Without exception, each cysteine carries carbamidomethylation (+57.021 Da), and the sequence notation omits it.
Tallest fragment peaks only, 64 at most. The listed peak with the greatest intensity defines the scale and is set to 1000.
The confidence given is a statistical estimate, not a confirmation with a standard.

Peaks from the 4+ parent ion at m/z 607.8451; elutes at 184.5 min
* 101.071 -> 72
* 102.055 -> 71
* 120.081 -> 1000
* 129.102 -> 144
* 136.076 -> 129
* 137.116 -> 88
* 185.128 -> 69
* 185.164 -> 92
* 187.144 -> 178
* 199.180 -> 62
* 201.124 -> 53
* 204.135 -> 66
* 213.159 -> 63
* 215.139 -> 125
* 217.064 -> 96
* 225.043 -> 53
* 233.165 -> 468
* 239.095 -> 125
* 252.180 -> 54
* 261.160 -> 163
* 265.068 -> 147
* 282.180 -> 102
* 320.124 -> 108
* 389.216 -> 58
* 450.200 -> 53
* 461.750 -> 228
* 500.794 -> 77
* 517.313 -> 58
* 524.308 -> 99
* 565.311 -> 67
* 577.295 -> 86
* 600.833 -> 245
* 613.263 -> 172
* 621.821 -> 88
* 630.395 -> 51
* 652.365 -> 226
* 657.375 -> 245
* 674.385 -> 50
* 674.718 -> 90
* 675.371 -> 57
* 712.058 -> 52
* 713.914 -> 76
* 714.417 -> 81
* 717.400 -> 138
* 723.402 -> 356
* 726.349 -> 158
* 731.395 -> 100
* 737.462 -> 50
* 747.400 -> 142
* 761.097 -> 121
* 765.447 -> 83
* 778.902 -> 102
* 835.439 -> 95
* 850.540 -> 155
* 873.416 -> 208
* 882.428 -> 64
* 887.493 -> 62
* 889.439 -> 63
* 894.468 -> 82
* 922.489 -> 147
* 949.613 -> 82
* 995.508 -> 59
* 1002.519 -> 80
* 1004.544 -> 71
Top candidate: FLEQQN[Deamidated]KILLAELEQLKGQGK
Match confidence: uncertain
Other possibilities: FLEQ[Deamidated]QNKILLAELEQLKGQGK, outside chance; FLEQQ[Deamidated]NKILLAELEQLKGQGK, outside chance
Source protein: Vimentin (VIM, P08670)
Location: 123-143
Annotation for the leading candidate: y2 +GK = 204.135; y4 +GQ = 389.216; y5 +K = 517.313; y6 +L = 630.395; y8 +EQ = 887.493; y9++ +L = 500.794; y10++ +E = 565.311; y11++ +A = 600.833; y12++ +L = 657.375; y13++ +L = 713.914; y19+++ = 723.402; y20+++ +L = 761.097; b2 +FL = 261.160; b7 = 889.439; b8 +I = 1002.519; y1-H2O = 129.102; a2 = 233.165; int LA = 185.128; Imm-Q = 101.071; Imm-E = 102.055; Imm-F = 120.081; y13++ iso1 = 714.417

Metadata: Sample source (organism): Homo sapiens. Proteolysis: trypsin. The fragments were produced by HCD.